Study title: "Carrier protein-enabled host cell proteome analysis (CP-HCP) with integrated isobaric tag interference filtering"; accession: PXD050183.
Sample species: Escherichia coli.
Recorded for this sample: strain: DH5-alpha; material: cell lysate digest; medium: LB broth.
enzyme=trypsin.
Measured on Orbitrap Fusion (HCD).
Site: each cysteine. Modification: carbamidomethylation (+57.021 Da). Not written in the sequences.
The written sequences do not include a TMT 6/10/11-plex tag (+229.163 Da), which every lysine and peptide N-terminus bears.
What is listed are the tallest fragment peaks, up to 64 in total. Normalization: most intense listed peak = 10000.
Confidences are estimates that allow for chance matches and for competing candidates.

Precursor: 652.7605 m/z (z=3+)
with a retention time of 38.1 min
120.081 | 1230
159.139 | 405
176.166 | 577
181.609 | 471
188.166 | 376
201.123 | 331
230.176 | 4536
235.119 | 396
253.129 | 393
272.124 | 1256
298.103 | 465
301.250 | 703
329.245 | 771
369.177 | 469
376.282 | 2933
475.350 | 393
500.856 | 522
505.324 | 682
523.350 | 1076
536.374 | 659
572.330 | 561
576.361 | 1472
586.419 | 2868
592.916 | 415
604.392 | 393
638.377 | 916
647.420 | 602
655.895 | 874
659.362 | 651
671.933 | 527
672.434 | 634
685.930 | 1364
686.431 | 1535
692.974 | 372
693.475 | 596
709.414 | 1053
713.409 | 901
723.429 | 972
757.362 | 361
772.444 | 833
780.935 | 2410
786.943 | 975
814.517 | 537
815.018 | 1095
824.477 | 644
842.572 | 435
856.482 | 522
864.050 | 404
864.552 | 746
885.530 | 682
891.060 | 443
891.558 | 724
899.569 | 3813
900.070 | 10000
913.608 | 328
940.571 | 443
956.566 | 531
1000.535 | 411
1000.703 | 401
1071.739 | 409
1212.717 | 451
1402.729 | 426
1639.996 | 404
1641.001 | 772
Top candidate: VNESLLAGKPIK
Posterior probability: 99%
Mods: only the fixed ones; Chemical formula: C81[13C]12H161N18[15N]3O23; Theoretical neutral mass: 1955.2388 Da; Precursor mass error: +10.7 ppm; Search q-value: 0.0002; From protein: Erythronate-4-phosphate dehydrogenase (pdxB, Q8XCR0); Protein's organism: Escherichia coli; Observed mass: 1955.260 Da
Ions assigned: y1 (376.282) | y3 (586.419) | b9++ M+1 (686.431) | b9++ (685.930) | b5 (772.444) | b1 (329.245) | a1 (301.250) | b6 (885.530) | y6++ (536.374) | b4 (659.362) | y9++ M+1 (693.475) | b3 (572.330) | y11++ (814.517) | b7 (956.566) | y5++ (500.856) | y7++ (592.916) | y6 (1071.739) | y5 (1000.703) | y9++ (692.974)